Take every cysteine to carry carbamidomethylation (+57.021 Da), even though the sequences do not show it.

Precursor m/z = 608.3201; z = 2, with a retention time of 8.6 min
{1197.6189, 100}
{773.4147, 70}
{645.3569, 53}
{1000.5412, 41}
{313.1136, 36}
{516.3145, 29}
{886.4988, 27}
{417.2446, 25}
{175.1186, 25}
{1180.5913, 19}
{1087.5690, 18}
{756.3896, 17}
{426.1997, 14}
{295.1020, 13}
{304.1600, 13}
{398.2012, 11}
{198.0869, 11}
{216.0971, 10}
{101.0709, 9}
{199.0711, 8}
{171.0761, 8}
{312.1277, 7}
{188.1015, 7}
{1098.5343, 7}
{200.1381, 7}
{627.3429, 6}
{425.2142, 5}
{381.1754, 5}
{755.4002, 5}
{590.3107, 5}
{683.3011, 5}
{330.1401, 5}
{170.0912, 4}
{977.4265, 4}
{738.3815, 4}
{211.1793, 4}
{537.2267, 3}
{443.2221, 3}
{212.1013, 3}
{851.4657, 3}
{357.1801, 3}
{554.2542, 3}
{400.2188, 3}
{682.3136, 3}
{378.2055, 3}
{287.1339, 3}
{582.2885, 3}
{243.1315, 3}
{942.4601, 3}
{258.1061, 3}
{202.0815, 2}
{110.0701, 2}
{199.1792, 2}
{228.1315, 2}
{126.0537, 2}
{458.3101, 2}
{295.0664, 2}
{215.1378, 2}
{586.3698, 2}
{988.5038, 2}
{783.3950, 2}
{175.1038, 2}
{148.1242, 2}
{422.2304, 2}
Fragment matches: 101.07: a1, 175.12: y1, 188.10: a2, 198.09: b2-H2O, 199.07: b2-NH3, 200.14: int NL-CO, 202.08: int SN, 215.14: int LE-CO, 216.10: b2, 228.13: int NL, 243.13: int LE, 258.11: int QE, 287.13: y2-NH3, 304.16: y2, 312.13: b3-H2O, 313.11: b3-NH3, 330.14: b3, 378.21: y6-H2O(2+), 400.22: y3-NH3, 417.24: y3, 425.21: b4-H2O, 426.20: b4-NH3, 443.22: b4, 516.31: y4, 554.25: b5-NH3, 627.34: y5-H2O, 645.36: y5, 682.31: b6-H2O, 683.30: b6-NH3, 755.40: y6-H2O, 756.39: y6-NH3, 773.41: y6, 886.50: y7, 1000.54: y8, 1087.57: y9
Match: QSNLQEVLER [0.99]
Mass error: +0.1 ppm
Observed mass: 1214.626 Da

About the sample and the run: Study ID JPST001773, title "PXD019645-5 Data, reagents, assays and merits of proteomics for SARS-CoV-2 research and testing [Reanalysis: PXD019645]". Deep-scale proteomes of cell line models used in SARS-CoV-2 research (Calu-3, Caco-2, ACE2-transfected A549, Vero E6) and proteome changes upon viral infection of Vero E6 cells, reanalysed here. Proteolysis was carried out with trypsin. Acquired on Orbitrap Fusion Lumos.